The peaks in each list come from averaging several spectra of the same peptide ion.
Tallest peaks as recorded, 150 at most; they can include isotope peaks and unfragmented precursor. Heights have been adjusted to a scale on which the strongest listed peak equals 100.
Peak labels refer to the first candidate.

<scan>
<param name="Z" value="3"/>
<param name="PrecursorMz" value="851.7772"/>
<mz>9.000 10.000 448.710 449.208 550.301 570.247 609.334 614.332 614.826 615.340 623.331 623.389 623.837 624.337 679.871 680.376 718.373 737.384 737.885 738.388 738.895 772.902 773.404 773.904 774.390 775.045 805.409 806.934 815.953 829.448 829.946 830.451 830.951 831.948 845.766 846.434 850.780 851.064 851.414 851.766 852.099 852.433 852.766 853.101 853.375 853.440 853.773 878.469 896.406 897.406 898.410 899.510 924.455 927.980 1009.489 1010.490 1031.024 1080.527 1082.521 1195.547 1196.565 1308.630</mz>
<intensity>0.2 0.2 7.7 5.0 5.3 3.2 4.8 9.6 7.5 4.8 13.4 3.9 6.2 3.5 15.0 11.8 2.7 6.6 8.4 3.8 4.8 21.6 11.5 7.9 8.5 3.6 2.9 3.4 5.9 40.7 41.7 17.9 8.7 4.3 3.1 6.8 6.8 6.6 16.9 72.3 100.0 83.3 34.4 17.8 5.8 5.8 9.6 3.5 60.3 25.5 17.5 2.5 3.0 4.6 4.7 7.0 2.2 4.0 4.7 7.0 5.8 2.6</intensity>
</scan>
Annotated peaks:
570.247	y4
896.406	y8
448.710	y8^2+
1009.489	y9
1080.527	y10
1195.547	y11
1308.630	y12
623.389	b5
623.331	b10^2+
679.871	b11^2+
737.384	b12^2+
772.902	b13^2+
829.448	b14^2+
614.332	b10-H2O^2+
845.766	p-H2O^3+
851.766	p^3+
449.208	y8^2+ isotope
614.826	b10-H2O^2+ isotope
623.837	b10^2+ isotope
624.337	b10^2+ 2nd isotope
680.376	b11^2+ isotope
737.885	b12^2+ isotope
738.388	b12^2+ 2nd isotope
738.895	b12^2+ 3rd isotope
773.404	b13^2+ isotope
773.904	b13^2+ 2nd isotope
829.946	b14^2+ isotope
830.451	b14^2+ 2nd isotope
830.951	b14^2+ 3rd isotope
852.099	p^3+ isotope
852.433	p^3+ 2nd isotope
852.766	p^3+ 3rd isotope
897.406	y8 isotope
898.410	y8 2nd isotope
1196.565	y11 isotope
Ranked matches:
1. KRPLQFEQAFLDALPSAAMYEK (90%)
Modified residues: none | Formula: C117H181N29O33S | Calculated mass: 2552.3097 Da | Matched intensity: 82%

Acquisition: The sample was prepared from Zea mays. Fragmentation type: CID.